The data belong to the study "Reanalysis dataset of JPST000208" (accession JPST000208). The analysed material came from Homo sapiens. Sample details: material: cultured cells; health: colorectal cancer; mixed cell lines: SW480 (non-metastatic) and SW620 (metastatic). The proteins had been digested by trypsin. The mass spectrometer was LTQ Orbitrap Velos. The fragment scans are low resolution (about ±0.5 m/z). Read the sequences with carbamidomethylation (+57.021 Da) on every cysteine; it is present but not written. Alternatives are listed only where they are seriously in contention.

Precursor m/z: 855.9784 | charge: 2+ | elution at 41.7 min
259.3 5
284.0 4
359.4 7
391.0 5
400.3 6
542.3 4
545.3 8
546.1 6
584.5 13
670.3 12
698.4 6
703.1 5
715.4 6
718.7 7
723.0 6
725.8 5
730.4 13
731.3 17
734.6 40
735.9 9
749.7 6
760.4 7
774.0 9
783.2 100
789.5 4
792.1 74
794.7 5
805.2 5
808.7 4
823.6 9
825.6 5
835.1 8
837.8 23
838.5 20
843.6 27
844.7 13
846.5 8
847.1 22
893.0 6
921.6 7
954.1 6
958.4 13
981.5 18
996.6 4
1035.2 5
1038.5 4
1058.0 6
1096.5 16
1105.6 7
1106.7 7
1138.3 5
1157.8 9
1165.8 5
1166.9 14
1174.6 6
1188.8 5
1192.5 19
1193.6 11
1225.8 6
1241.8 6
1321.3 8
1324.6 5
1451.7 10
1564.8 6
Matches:
  KDKFSFDLGKGEVIK, almost certain, 99%
Chemical formula: C79H127N19O23
Error: +4.1 ppm
Matched intensity: 56%
Source protein: Peptidyl-prolyl cis-trans isomerase FKBP4 (FKBP4, Q02790)
Position in protein: 74-88
Taxon: Homo sapiens
Neutral mass: 1709.942 Da
Order taken from the database: G11-E12, I14-K15
Identified fragments:
y3: 359.4
y5: 545.3
y7: 730.4
y8: 843.6
y9: 958.4
y10: 1105.6
y11: 1192.5
y12 2+: 670.3
y13 2+: 734.6
y14 2+: 792.1
b8: 981.5
b9: 1038.5
b13: 1451.7
y8-H2O: 825.6
y11-H2O: 1174.6
b14-H2O 2+: 774.0
a12: 1324.6
b14 2+ or y14-H2O 2+: 783.2
prec-H2O 2+: 847.1
y8 isotope: 844.7
y11 isotope: 1193.6